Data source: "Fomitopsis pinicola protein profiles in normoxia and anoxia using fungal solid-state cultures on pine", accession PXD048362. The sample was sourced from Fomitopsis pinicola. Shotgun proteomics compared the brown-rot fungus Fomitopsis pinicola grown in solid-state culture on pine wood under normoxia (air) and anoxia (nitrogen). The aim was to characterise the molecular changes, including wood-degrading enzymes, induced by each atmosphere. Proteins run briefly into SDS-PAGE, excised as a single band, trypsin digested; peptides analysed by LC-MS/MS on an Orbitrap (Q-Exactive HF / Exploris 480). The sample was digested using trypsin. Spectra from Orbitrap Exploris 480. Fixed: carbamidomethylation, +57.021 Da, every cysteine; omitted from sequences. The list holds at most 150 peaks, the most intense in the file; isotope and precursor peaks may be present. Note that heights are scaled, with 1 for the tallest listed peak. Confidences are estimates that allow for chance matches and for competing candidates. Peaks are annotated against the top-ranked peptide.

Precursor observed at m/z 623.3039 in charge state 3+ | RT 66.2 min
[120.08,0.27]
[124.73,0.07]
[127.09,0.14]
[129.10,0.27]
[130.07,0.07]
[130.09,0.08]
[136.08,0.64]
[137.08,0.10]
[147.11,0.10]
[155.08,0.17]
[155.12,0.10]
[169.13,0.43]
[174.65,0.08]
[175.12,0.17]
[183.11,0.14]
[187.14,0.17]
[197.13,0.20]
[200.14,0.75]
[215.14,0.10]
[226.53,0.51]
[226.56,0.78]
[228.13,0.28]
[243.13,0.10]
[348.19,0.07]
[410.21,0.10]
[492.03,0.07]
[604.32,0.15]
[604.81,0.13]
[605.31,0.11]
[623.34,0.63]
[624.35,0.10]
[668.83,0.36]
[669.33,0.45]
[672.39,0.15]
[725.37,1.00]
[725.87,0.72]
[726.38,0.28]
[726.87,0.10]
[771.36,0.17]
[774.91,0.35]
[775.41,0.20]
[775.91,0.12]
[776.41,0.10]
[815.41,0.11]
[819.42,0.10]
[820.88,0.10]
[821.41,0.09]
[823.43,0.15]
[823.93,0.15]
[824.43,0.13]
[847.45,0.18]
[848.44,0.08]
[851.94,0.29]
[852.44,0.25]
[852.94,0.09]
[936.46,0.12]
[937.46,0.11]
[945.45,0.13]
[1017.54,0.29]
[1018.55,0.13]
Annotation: 147.11 is y1, 945.45 is y8, 771.36 is y13 2+, 820.88 is y14 2+, 228.13 is b2, 668.83 is b12 2+, 129.10 is y1-H2O, 130.09 is y1-NH3, 200.14 is a2, 669.33 is b12 2+ M+1
Candidate sequences:
- NLVDCIAHGLQDEQQK (fairly confident)
Modifications: only the fixed ones
Molecular formula: C77H126N24O28S
Cleavages seen: 5 of 15
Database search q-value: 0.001
Precursor neutral mass: 1866.890 Da